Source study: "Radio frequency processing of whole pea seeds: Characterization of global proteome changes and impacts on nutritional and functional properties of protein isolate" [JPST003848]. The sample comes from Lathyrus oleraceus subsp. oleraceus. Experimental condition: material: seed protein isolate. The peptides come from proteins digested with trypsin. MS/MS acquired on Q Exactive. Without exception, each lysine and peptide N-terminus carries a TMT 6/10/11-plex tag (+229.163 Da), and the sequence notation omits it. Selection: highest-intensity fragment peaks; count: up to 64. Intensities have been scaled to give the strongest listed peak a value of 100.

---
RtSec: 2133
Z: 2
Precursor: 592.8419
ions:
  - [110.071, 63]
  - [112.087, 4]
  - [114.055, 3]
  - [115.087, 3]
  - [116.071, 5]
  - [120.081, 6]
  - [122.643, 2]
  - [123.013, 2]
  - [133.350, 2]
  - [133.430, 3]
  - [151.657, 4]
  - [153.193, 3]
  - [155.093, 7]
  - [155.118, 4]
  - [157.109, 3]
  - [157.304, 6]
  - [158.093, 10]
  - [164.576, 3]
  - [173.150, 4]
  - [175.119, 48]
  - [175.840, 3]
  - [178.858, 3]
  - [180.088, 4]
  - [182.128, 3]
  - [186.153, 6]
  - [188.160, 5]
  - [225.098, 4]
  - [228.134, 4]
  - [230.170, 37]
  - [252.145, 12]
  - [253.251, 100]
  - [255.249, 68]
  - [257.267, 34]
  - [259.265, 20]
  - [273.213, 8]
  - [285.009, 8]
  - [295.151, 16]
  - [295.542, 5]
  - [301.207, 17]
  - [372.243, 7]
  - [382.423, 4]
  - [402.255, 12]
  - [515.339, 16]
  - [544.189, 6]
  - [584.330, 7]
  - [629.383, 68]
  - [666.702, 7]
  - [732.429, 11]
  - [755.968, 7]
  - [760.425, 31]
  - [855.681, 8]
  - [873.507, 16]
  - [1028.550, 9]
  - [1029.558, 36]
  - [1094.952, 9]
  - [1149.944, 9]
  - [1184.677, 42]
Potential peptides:
1. ATLNMLHR, 99%
Modifications: only the fixed ones; Elemental formula: C48[13C]4H90N15[15N]O13S; Calculated mass: 1183.6699 Da; Matched intensity: 48%; Bonds covered: 7 of 7; Observed mass: 1183.669 Da; Order taken from the database: none
Fragment ions: 629.383 b4 | 110.071 immonium H | 175.119 y1 | 1184.677 prec | 230.170 intact tag | 760.425 b5 | 301.207 b1 | 873.507 b6 | 515.339 b3 | 295.151 y2-NH3 | 402.255 b2 | 732.429 a5 | 158.093 y1-NH3 | 273.213 a1 | 584.330 prec-NH3^2 | 112.087 immonium R-NH3 | 157.109 y1-H2O